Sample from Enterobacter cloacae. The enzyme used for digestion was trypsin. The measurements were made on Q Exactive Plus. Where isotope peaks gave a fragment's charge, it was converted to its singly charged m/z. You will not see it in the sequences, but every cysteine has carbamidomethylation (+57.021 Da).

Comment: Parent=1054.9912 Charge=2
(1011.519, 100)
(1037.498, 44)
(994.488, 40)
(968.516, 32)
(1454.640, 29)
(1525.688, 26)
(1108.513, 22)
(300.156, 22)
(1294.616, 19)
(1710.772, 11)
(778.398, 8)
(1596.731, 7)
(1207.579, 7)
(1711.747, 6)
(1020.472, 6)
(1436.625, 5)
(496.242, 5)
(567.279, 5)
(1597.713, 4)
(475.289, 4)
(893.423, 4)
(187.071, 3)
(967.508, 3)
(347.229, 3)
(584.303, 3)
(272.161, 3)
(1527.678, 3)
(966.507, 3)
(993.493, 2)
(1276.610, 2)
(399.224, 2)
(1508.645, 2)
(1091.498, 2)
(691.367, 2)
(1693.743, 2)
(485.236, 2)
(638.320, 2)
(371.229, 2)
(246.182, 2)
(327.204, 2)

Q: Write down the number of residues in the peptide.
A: 20 residues long.

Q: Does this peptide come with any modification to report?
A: No, none to report.

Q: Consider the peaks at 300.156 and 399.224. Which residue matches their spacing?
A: Peak-to-peak difference 99.068; matches valine (V), residue mass 99.068.

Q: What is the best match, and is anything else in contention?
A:
1) GELVNAACSVNTDSSEQTVK (confidence 99%)

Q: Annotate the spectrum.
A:
y(2) +VK 246.18
y(3) +T 347.23
y(4) +Q 475.29
y(6) +SE 691.37
y(7) +S 778.40
y(8) +D 893.42
y(9) +T 994.49
y(10) +N 1108.51
y(11) +V 1207.58
y(12) +S 1294.62
y(13) +C 1454.64
y(14) +A 1525.69
y(15) +A 1596.73
y(16) +N 1710.77
b(2) +GE 187.07
b(3) +L 300.16
b(4) +V 399.22
b(6) +NA 584.30
y(10)-NH3 1091.50
y(12)-H2O 1276.61
y(13)-H2O 1436.63
y(14)-NH3 1508.65
y(16)-NH3 1693.74
b(5)-NH3 496.24
b(6)-NH3 567.28
b(7)-NH3 638.32
a(3) 272.16
a(4) 371.23
int(LVN) 327.20

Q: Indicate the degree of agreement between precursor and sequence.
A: The m/z should be 1054.9919 in theory, so the error is -0.6 ppm.

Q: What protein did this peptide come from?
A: Type 1 fimbrial protein subunit FimA (fimA, A0A7H8UJS3), residues 41 to 60.

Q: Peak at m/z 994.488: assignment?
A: The ion y(9) accounts for m/z 994.488: the last 9 residues (TDSSEQTVK), charge 1+.